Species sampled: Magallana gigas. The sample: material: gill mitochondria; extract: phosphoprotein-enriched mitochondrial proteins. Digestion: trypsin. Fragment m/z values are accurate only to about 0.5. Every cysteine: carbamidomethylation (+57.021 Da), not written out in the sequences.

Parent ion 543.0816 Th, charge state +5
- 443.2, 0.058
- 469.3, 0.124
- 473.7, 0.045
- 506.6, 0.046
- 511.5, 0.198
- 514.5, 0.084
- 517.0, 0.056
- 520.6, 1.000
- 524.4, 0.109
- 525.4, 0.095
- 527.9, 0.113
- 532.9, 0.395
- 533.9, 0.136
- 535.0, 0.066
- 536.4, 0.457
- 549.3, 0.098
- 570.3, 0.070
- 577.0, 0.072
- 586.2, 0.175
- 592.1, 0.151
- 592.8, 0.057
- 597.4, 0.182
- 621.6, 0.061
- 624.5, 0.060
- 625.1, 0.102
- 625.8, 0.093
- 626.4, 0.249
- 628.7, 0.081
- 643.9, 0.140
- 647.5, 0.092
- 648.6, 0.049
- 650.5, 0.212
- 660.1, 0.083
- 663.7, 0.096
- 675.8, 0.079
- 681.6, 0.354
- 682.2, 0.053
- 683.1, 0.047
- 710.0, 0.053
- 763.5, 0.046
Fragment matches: none
Top candidate: unknown